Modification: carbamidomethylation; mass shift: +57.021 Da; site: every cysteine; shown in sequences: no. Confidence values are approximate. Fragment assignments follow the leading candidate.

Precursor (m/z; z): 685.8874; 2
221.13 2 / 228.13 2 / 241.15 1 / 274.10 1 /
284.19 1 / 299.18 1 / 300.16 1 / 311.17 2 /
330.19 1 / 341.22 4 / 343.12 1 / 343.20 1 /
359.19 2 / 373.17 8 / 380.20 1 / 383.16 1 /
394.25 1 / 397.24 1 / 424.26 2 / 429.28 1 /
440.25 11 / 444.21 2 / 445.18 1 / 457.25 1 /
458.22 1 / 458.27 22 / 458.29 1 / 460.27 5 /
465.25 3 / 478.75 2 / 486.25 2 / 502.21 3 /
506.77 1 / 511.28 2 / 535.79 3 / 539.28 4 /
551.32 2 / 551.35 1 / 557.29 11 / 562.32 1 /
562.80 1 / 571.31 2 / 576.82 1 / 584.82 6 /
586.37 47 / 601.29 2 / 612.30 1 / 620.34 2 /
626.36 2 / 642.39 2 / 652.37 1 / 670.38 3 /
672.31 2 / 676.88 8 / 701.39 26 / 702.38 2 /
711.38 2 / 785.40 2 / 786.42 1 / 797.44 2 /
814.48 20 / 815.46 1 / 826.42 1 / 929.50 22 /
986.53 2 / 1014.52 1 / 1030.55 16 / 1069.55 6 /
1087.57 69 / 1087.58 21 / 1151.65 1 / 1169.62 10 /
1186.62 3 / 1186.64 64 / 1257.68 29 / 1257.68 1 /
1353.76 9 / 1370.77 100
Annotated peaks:
- y4, 458.27
- y5, 586.37
- y6, 701.39
- y7, 814.48
- y8, 929.50
- y8++, 465.25
- y9, 1030.55
- y10, 1087.57
- y11, 1186.64
- y12, 1257.68
- b3, 284.19
- b4, 341.22
- b6, 557.29
- b7, 670.38
- b8, 785.40
- b9++, 457.25
- y3-H2O, 343.20
- y7-NH3, 797.44
- y9-H2O++, 506.77
- y10-H2O, 1069.55
- y11-NH3, 1169.62
- y11-H2O++, 584.82
- y12-H2O++, 620.34
- b5-H2O, 424.26
- b6-H2O, 539.28
- b7-H2O, 652.37
- parent-H2O++, 676.88
- parent, 1370.77
- internal VGTD, 373.17
Top candidate: LAVGTDIDKPSVR (prob. 0.99)
Molecular formula: C59H103N17O20
Mass error: +2.7 ppm
Share of listed intensity explained: 81%
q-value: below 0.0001
From protein: Ribosomal protein L11 methyltransferase (prmA, Q9A838)
Protein positions: 174-186
Neutral mass: 1369.760 Da
Order taken from the database: P10-R13

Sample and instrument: The sample under study is from Caulobacter vibrioides NA1000. Conditions of this sample: strain: NA1000; material: whole cells. Protease for the digest: trypsin. The peptides were measured on timsTOF Pro.